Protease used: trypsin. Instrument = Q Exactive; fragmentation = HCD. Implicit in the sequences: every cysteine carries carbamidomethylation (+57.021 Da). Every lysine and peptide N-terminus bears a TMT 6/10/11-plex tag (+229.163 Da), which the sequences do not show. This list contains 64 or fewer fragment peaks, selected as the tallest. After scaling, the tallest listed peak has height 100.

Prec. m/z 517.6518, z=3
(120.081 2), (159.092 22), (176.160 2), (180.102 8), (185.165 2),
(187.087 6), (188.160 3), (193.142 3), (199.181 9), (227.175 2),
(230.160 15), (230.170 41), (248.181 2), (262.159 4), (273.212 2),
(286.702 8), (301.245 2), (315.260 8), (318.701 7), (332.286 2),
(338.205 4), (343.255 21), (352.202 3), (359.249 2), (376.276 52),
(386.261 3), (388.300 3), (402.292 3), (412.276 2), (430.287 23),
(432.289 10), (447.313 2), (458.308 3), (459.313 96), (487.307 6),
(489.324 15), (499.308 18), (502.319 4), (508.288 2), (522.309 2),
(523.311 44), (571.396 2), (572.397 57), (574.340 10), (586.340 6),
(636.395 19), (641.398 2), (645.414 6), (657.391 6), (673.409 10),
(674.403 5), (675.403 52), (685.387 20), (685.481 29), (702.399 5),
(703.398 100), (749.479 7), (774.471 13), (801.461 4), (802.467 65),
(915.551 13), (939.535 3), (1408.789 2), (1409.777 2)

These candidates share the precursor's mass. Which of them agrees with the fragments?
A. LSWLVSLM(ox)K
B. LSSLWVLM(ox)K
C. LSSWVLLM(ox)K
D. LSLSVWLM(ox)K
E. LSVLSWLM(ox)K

Option C.

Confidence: secure
What each peak is: Imm-W at 159.092 | internal-LL-CO at 199.181 | internal-LL at 227.175 | y2-CH4SO(2+) at 230.160 | cleaved tag at 230.170 | y2(2+) at 262.159 | y3-CH4SO(2+) at 286.702 | a1 at 315.260 | y3(2+) at 318.701 | b1 at 343.255 | y1-NH3 at 359.249 | y1 at 376.276 | a2 at 402.292 | b2-H2O at 412.276 | b2 at 430.287 | y2-CH4SO at 459.313 | a3 at 489.324 | b3-H2O at 499.308 | y2 at 523.311 | y3-CH4SO at 572.397 | y3 at 636.395 | a4 at 675.403 | b4-H2O at 685.387 | y4-CH4SO at 685.481 | b4 at 703.398 | y4 at 749.479 | a5 at 774.471 | b5 at 802.467 | b6 at 915.551